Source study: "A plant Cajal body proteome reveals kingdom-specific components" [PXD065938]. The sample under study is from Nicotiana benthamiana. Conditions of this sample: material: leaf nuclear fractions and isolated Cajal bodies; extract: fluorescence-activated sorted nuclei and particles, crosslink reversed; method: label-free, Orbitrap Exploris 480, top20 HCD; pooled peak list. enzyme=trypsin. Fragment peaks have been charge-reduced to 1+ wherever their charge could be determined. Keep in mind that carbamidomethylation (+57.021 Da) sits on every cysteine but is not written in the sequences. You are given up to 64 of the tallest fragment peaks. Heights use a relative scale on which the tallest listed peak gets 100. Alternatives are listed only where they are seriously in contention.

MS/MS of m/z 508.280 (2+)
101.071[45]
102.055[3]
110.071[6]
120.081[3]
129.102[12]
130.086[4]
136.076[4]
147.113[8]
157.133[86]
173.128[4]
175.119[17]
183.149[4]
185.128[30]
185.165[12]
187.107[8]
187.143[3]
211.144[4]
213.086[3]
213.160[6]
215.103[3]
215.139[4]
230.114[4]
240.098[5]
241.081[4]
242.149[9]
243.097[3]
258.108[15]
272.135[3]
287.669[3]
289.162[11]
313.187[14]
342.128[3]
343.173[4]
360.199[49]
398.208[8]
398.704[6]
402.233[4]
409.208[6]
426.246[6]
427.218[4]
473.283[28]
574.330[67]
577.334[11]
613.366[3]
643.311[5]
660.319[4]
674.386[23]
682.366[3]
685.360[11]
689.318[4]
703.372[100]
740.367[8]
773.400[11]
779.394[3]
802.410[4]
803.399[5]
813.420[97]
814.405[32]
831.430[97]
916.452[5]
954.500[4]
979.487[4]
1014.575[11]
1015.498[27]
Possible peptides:
  ALQETIANR | 99%
Molecular formula: C42H74N14O15
Calculated monoisotopic mass: 1014.5458 Da
Matched intensity: 74%
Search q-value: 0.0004
Order taken from the database: A1-L2
Matched peaks: 101.07 is immonium Q | 102.06 is immonium E | 157.13 is a2 | 175.12 is y1 | 185.13 is b2 | 187.14 is TI-28 internal | 215.14 is TI internal | 230.11 is QE-28 internal | 240.10 is QE-18 internal | 242.15 is LQ internal | 258.11 is QE internal | 272.14 is y2-17 | 287.67 is y5^2 | 289.16 is y2 | 313.19 is b3 | 343.17 is y3-17 | 360.20 is y3 | 473.28 is y4 | 574.33 is y5 | 685.36 is y6-18 | 703.37 is y6 | 813.42 is y7-18 | 814.41 is y7-17 | 831.43 is y7